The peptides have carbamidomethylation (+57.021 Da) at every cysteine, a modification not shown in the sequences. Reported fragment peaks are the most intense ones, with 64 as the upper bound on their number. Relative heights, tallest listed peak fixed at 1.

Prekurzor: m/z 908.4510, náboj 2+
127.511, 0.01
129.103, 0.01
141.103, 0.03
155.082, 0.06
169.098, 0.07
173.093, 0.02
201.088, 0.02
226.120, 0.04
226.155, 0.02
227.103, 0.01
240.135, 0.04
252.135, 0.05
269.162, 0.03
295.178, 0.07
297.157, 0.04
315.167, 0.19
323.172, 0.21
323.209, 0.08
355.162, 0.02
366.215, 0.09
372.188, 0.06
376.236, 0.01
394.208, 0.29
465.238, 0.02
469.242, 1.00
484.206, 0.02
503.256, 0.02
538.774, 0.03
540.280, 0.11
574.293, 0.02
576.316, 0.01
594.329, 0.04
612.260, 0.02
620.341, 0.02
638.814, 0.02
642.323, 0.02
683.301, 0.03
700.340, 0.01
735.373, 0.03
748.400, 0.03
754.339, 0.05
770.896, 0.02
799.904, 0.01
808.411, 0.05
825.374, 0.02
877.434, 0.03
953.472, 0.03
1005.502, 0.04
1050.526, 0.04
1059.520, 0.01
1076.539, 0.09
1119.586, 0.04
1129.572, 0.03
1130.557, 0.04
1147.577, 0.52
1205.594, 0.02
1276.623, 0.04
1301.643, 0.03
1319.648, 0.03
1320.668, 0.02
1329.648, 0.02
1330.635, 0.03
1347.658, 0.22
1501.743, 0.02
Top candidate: AEPPKAPEQEQAAPGPAAG - 85%
Mods: none | Calculated mass: 1814.8799 Da | Precursor mass error: +4.2 ppm | Cleavages seen: 8 of 18 | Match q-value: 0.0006 | Taxon: Homo sapiens | Precursor neutral mass: 1814.887 Da
Identified fragments:
* 315.167 = y4
* 372.188 = y5
* 469.242 = y6
* 540.280 = y7
* 808.411 = y17²⁺
* 201.088 = b2
* 594.329 = b6
* 1205.594 = b11
* 1276.623 = b12
* 638.814 = b12²⁺
* 1347.658 = b13
* 1501.743 = b15
* 799.904 = b16²⁺
* 297.157 = y4-H2O
* 576.316 = b6-H2O
* 1059.520 = b10-H2O
* 1329.648 = b13-H2O
* 1330.635 = b13-NH3
* 173.093 = a2
* 141.103 = int AP-CO
* 155.082 = int PG
* 169.098 = int AP
* 226.120 = int APG
* 226.155 = int PK
* 227.103 = int EP
* 240.135 = int AAP
* 252.135 = int PGP
* 323.172 = int APGP
* 323.209 = int PPK
* 355.162 = int PEQ
* 394.208 = int PGPAA
* 484.206 = int PEQE
* 612.260 = int PEQEQ
* 620.341 = int PPKAPE
* 683.301 = int PEQEQA

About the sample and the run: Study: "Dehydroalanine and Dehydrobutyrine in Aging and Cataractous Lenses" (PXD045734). This sample is of Homo sapiens origin. Peptides were produced with trypsin as the protease. MS2 spectra: HCD, acquired on Q Exactive.